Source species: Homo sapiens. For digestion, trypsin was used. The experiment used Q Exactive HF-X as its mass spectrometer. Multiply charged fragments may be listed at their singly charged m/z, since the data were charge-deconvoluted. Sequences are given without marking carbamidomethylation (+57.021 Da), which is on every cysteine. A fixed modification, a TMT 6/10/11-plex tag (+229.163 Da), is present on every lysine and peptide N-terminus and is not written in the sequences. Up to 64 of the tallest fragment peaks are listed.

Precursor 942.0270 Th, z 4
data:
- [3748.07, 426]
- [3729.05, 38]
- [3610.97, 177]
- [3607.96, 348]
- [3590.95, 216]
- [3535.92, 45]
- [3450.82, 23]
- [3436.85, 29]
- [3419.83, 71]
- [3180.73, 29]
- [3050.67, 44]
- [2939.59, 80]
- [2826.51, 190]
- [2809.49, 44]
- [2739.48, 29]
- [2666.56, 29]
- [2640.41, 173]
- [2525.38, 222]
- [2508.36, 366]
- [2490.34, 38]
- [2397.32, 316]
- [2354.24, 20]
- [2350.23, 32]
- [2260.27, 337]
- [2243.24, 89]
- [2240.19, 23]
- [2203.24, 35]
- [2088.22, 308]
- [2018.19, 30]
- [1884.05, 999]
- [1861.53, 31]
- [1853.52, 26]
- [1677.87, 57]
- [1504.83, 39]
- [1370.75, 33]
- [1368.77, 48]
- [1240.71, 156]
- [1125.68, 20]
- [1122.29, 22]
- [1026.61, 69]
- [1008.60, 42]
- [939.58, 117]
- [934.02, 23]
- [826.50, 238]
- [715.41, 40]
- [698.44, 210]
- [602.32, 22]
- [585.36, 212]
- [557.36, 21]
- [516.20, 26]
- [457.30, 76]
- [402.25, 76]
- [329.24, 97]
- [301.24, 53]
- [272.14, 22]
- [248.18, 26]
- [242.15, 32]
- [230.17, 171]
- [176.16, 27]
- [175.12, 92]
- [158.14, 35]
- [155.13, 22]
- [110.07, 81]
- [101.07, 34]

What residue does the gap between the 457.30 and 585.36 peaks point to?
The spacing of 128.06 matches glutamine (Q), whose residue mass is 128.06.

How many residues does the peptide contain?
Peptide length = 27 residues.

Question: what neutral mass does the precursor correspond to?
3764.079 Da, calculated as (m/z − 1.00728) × 4.

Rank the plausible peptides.
VQQLQISVDQHGDNLKNTKSEIAELNR (almost certain, 99%)

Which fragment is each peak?
175.12: y_1
402.25: y_3
602.32: y_5
715.41: y_6
2088.22: y_14
2203.24: y_15
2260.27: y_16
2397.32: y_17
2525.38: y_18
2640.41: y_19
2739.48: y_20
2826.51: y_21
2939.59: y_22
3180.73: y_24
3436.85: y_26
329.24: b_1
457.30: b_2
585.36: b_3
698.44: b_4
826.50: b_5
939.58: b_6
1026.61: b_7
1125.68: b_8
1240.71: b_9
1368.77: b_10
1677.87: b_13
3050.67: b_21
3590.95: b_26
272.14: y_2-NH3
2243.24: y_16-NH3
2508.36: y_18-NH3
2809.49: y_21-NH3
3419.83: y_26-NH3
1008.60: b_7-H2O
301.24: a_1
557.36: a_3
242.15: int(QL)
101.07: imm Q
110.07: imm H
230.17: intact tag

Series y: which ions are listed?
y1, y3, y5, y6, y14, y15, y16, y17, y18, y19, y20, y21, y22, y24 and y26.